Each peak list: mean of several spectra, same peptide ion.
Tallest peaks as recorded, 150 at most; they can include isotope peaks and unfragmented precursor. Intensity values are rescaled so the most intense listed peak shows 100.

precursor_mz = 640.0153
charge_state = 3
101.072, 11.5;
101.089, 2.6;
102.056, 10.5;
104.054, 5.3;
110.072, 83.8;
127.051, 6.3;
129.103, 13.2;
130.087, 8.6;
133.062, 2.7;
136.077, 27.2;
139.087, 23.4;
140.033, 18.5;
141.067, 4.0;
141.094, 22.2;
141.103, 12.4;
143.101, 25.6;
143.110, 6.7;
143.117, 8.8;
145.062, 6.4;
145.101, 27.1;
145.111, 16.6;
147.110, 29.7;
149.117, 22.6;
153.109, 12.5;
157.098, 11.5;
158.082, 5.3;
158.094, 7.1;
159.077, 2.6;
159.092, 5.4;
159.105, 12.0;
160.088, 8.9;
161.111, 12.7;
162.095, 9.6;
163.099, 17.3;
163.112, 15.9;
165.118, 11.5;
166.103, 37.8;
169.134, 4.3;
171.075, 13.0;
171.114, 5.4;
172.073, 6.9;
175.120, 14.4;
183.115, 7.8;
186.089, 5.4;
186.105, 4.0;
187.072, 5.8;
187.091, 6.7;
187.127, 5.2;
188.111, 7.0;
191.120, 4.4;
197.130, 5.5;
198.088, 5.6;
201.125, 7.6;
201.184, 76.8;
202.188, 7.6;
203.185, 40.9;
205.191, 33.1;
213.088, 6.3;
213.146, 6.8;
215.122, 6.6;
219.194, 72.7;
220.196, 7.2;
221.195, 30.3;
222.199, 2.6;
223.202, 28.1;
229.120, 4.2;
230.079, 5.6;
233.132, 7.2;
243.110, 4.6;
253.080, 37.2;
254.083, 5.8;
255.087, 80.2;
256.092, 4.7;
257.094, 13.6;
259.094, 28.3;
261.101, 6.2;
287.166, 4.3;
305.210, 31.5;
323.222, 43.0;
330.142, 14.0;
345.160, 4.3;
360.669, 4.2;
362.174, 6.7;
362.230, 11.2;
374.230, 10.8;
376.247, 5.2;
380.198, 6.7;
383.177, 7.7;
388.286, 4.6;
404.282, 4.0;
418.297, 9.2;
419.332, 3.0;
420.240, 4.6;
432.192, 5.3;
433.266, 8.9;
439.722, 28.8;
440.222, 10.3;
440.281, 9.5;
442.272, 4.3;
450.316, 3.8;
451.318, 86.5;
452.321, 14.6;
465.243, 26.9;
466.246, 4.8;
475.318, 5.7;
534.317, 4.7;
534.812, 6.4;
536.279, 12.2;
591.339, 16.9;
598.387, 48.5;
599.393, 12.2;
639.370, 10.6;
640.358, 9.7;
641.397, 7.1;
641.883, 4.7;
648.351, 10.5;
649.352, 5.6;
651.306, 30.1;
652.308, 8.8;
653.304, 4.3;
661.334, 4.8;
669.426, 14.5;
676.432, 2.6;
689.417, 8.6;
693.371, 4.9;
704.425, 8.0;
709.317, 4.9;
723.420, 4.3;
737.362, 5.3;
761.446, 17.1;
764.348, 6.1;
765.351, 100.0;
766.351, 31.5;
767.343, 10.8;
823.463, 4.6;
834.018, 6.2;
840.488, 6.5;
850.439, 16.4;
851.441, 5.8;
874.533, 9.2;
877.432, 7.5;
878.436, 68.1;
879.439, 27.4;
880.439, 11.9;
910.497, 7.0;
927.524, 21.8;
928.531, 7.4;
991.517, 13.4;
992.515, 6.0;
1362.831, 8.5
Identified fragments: b4 at 765.351; y1 at 451.318; b5 at 878.436; y2 at 598.387; whole tag at 305.210; b4 M+1 at 766.351; b3 at 651.306; b5 M+1 at 879.439; b1 at 465.243; y6 at 927.524; a5 at 850.439; y1 M+1 at 452.321; y3 at 669.426; int SGNA at 330.142; b6 at 991.517; y2 M+1 at 599.393; b2 at 536.279; b5 M+2 at 880.439; b4 M+2 at 767.343; b3 M+1 at 652.308; y6 M+1 at 928.531; y6-NH3 at 910.497; y5 at 840.488; b6 M+1 at 992.515; a5 M+1 at 851.441; a4 at 737.362; b1 M+1 at 466.246; y5-NH3 at 823.463; int GNA at 243.110; b3 M+2 at 653.304
Leading candidate: [+304.2054]-C[+57.0215]ADNLISGNAFK[+304.2054] - very strong
Chemical formula: C69[13C]14H136N22[15N]2O25S
Backbone bonds with an ion: 10 of 11
Taxon: Escherichia coli

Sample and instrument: The sample is from Escherichia coli. Dissociation method: HCD.